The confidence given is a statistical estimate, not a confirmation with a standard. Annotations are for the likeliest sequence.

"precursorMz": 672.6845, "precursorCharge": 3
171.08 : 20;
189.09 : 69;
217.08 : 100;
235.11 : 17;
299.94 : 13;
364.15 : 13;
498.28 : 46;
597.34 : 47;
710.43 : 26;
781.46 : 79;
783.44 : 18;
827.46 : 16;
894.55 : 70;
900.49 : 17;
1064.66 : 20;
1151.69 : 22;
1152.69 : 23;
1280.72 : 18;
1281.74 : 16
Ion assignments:
| m/z | ion |
|---|---|
| 498.28 | y4 |
| 597.34 | y5 |
| 710.43 | y6 |
| 781.46 | y7 |
| 894.55 | y8 |
| 1064.66 | y10 |
| 1151.69 | y11 |
| 1280.72 | y12 |
| 783.44 | y15^2 |
| 900.49 | y17^2 |
| 217.08 | b2 |
| 364.15 | b3 |
| 189.09 | a2 |
| 235.11 | int. FS |
| 1152.69 | y11 M+1 |
Proposed peptide: SEFSGDIESGLIAIVHSVR (prob. 0.99)
Modified residues: none | Theoretical neutral mass: 2015.0324 Da | Backbone bonds with an ion: 11 of 18 | Taxon: Nezara viridula | Neutral mass: 2015.032 Da

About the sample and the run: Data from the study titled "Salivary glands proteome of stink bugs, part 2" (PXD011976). The sample analysed here came from Nezara viridula. The sample: material: salivary glands; sex and stage: mature female; extract: soluble protein extract, trypsin digest. Protease: trypsin. Spectra from Q Exactive Plus.